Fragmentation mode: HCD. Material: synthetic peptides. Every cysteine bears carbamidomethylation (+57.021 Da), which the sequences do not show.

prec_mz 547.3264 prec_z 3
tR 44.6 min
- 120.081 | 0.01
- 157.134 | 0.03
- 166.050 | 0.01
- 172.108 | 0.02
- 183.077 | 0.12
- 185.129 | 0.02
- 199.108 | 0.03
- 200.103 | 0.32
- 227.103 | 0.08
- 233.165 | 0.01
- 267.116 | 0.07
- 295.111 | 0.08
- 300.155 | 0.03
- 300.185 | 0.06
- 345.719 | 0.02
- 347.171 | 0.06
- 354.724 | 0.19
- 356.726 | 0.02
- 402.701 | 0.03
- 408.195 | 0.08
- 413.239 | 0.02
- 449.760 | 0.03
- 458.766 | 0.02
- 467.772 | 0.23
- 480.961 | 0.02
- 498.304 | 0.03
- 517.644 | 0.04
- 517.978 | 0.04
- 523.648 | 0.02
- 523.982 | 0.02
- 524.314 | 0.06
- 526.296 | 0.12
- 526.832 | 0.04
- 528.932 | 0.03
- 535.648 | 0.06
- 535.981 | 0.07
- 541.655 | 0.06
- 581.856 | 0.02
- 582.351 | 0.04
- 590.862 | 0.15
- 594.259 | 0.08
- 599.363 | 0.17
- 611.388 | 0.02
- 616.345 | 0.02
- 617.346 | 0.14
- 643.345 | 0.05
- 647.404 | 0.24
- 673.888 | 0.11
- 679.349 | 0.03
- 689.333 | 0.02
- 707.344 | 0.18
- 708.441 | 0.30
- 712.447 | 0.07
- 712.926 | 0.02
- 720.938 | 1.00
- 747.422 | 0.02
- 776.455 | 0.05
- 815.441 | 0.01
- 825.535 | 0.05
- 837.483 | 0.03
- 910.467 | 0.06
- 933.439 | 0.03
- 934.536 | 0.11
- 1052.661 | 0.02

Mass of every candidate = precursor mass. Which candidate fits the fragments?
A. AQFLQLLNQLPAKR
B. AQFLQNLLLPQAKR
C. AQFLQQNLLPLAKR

AQFLQNLLLPQAKR, option B.

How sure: 99%
Assignments: 120.081 [immonium F], 172.108 [a2], 183.077 [b2-NH3], 200.103 [b2], 300.185 [y5++], 347.171 [b3], 356.726 [y6++], 480.961 [y12+++], 523.648 [y13+++], 523.982 [y13+++ isotope], 526.832 [y9++], 541.655 [prec-NH3+++], 582.351 [y10-NH3++], 590.862 [y10++], 599.363 [y5], 647.404 [y11++], 712.447 [y6], 720.938 [y12++], 776.455 [y13-NH3++], 815.441 [b7], 825.535 [y7], 1052.661 [y9]